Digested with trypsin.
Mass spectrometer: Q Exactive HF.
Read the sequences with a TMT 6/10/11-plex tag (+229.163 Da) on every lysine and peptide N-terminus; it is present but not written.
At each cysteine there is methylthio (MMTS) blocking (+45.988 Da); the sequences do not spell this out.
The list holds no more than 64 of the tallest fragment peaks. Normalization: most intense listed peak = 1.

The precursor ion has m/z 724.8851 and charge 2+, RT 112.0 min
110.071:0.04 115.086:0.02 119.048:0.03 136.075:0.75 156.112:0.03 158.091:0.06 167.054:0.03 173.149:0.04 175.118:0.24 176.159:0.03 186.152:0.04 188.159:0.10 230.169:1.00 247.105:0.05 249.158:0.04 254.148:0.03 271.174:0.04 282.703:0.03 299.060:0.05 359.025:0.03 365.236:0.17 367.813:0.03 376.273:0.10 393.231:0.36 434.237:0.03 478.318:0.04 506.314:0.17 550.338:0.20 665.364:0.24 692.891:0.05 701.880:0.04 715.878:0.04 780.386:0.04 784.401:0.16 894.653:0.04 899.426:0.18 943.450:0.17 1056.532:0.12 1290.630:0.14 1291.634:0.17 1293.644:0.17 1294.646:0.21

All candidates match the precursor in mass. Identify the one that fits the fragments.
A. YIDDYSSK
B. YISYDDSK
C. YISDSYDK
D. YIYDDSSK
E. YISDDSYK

D
Ion matches (b and y): 7 for A, 5 for B, 5 for C, 10 for D and 5 for E.

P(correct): 99%
Fragment matches:
y1 376.27
y3 550.34
y4 665.36
y5 780.39
y6 943.45
y7 1056.53
b1 393.23
b2 506.31
b4 784.40
b5 899.43
a1 365.24
a2 478.32
precursor-H2O 2+ 715.88
imm Y 136.08
cleaved tag 230.17